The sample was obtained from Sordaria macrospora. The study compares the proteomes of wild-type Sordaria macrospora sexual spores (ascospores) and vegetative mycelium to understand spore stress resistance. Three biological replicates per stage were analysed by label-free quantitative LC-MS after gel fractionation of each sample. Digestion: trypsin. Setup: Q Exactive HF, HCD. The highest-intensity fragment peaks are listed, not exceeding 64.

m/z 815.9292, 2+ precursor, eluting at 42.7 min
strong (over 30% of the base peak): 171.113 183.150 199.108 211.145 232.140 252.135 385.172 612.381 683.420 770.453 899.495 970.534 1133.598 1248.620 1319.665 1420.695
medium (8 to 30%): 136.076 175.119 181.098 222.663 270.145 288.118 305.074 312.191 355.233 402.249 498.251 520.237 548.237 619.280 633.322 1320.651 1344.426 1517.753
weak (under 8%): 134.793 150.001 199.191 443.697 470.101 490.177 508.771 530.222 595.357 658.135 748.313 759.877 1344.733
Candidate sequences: {"IPTADYAESAPLAVGR": "high"}
Modified residues: none; Calculated mass: 1629.8362 Da; Precursor error: +4.7 ppm; Matched intensity: 87%; Backbone bonds with an ion: 13 of 15; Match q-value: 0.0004; Precursor neutral mass: 1629.844 Da; Residues whose order the peaks leave open: P11-L12, A13-V14
Identified fragments: y10 (970.534); internal PTAD (385.172); y8 (770.453); y9 (899.495); y11 (1133.598); y6 (612.381); y14 (1420.695); y12 (1248.620); y13 (1319.665); a2 (183.150); internal PT (199.108); y7 (683.420); internal AV (171.113); internal PTA-H2O (252.135); b2 (211.145); y2 (232.140); internal PT-H2O (181.098); internal PTA (270.145); internal PTADY (548.237); b5 (498.251); y1 (175.119); Imm-Y (136.076); y4 (402.249); b3 (312.191); internal TAD (288.118); y15 (1517.753); y6-NH3 (595.357)